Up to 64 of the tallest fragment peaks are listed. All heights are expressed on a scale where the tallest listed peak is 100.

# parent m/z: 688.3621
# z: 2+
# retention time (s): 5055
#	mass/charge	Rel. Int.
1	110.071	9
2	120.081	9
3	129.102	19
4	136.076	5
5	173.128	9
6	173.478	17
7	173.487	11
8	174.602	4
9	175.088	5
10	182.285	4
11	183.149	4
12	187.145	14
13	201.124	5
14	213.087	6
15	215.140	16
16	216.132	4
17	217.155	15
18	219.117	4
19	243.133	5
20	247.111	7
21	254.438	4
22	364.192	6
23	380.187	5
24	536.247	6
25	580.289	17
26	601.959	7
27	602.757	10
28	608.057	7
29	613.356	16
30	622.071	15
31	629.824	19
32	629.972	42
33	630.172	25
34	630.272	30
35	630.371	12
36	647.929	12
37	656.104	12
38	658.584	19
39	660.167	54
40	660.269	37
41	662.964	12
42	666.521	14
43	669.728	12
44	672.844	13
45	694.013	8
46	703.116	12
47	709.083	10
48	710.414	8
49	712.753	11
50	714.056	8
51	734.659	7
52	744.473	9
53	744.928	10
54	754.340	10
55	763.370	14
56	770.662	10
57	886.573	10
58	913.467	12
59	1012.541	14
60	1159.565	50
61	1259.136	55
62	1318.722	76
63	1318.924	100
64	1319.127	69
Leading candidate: TLIEGVGNEVM[+15.9949]VV - 90%
Modified residues: oxidation on M11
Error: +2.3 ppm
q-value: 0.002
Source protein: Transmembrane and ubiquitin-like domain-containing protein 2 (TMUB2, Q71RG4)
Position in protein: 27-39
Protein's organism: Homo sapiens
Observed mass: 1374.710 Da
Order not shown by the fragments: T1-L2, I3-V6, G7-E9
Ions assigned: 187.15 a2 | 215.14 b2 | 217.16 y2 | 364.19 y3 | 613.36 b6 | 763.37 y7 | 913.47 b9 | 1012.54 b10 | 1159.57 b11

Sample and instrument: The sample derives from Homo sapiens. Conditions of this sample: run type: fraction series; strain: SK-N-MC expressing HLA-A*02:01; material: cells; health: Ewing sarcoma; treatment: untreated; extract: HLA class I peptides (bb7.2 immunoprecipitation); fraction: 9. Undigested sample; no protease applied. Instrument used: Orbitrap Fusion.